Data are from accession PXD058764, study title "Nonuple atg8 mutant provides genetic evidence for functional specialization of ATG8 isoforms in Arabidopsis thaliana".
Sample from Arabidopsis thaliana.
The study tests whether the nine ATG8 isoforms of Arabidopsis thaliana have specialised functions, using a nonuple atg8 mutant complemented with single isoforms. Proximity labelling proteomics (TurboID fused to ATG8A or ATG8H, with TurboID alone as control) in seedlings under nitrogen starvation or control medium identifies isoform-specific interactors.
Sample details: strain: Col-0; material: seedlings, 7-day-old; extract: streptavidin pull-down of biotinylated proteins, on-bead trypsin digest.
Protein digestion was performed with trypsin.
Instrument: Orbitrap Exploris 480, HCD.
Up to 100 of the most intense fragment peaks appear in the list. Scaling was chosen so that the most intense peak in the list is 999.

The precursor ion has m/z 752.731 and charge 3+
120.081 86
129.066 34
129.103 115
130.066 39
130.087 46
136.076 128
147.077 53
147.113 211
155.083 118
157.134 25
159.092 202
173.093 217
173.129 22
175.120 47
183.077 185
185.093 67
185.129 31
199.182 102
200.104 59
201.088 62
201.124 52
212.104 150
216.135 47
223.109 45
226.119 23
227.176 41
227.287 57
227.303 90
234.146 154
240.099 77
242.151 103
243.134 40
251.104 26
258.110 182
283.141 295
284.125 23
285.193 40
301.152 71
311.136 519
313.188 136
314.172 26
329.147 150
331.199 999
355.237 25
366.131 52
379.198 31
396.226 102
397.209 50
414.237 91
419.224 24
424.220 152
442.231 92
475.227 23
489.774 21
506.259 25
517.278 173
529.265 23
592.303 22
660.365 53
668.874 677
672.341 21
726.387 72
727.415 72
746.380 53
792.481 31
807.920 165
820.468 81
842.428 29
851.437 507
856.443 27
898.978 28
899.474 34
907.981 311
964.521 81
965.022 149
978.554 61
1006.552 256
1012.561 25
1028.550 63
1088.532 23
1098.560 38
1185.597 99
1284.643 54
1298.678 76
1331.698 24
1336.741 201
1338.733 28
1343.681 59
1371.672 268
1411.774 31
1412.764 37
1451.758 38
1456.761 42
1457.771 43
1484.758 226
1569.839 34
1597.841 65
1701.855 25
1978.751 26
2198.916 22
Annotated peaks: 129.07 (int. AG), 129.10 (y1-H2O), 130.09 (y1-NH3), 136.08 (imm Y), 147.11 (y1), 157.13 (int. AL-CO), 159.09 (imm W), 173.09 (a2), 173.13 (int. LS-CO), 183.08 (b2-H2O), 185.09 (int. PS), 185.13 (int. AL), 199.18 (int. LL-CO), 200.10 (int. AGA), 201.09 (b2), 201.12 (int. LS), 212.10 (int. PN), 216.14 (y2-H2O), 223.11 (int. SY-CO), 227.18 (int. LL), 234.15 (y2), 240.10 (b3-H2O), 242.15 (int. GAL), 251.10 (int. SY), 258.11 (b3), 301.15 (a4), 311.14 (b4-H2O), 313.19 (y3-H2O), 314.17 (y3-NH3), 329.15 (b4), 331.20 (y3), 355.24 (int. GALL), 366.13 (int. SYD), 414.24 (a5), 424.22 (b5-H2O), 442.23 (b5), 517.28 (y4), 660.37 (y11-NH3++), 668.87 (y11++), 726.39 (y12++), 727.42 (y6), 807.92 (y13++), 842.43 (y14-H2O++), 851.44 (y14++), 898.98 (y15-H2O++), 899.47 (y15-H2O++ 13C), 907.98 (y15++), 964.52 (y16++), 965.02 (y16++ 13C), 1012.56 (y8), 1028.55 (y18++), 1336.74 (y11), 1451.76 (y12), 1701.86 (y14)
Peptide: EAGALLSYDPNLREPLWPSK 0.90
Modified residues: none; Calculated monoisotopic mass: 2255.1586 Da; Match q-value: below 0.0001; Protein: Probable fructokinase-1 (At2g31390, Q9SID0); Protein positions: 162-181; Measured neutral mass: 2255.171 Da; Order not shown by the fragments: E1-A2, P10-L12, R13-E14, P15-L16